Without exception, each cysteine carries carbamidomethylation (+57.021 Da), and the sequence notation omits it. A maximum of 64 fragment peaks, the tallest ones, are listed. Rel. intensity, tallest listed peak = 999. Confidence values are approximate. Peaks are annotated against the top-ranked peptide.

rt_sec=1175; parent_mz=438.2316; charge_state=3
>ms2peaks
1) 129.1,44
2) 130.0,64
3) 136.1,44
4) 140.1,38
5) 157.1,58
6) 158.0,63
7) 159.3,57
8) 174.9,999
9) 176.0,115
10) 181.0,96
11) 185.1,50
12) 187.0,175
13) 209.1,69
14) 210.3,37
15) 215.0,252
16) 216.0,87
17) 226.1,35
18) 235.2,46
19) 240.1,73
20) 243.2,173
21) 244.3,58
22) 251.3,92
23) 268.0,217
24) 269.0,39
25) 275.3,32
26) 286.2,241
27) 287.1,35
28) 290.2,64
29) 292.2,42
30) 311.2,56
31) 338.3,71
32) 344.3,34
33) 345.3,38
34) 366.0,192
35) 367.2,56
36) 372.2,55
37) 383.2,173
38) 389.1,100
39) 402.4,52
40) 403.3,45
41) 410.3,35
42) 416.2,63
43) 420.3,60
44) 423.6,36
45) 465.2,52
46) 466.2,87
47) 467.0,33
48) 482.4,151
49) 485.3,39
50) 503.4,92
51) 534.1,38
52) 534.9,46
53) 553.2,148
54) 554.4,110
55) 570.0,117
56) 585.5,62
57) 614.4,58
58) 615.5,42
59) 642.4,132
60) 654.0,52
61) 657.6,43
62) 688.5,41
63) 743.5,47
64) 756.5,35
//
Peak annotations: 174.9 = y1, 290.2 = y2, 389.1 = y3, 416.2 = y8++, 466.2 = y9++, 268.0 = b2, 383.2 = b3, 482.4 = b4, 553.2 = b5, 570.0 = b11++, 366.0 = b3-NH3, 503.4 = b10-H2O++, 240.1 = a2, 367.2 = b3-NH3 iso1
Proposed peptide: (-17.03)-QRDVATGGRVDR (confidence 0.99)
PTMs: cyclisation to pyroglutamate on the N-terminus
Elemental formula: C52H89N21O19
Error: +6.5 ppm
Explained intensity: 43%
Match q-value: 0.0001
Organism: Escherichia coli
Measured neutral mass: 1311.673 Da
Order not shown by the fragments: Q1-R2, T6-R9

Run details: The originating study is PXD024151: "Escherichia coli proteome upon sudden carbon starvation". Sample source (organism): Escherichia coli. The protein sample was treated with trypsin for digestion. Instrument used: LTQ Orbitrap Elite. Fragmentation used: CID. Fragment tolerance: 0.5 m/z.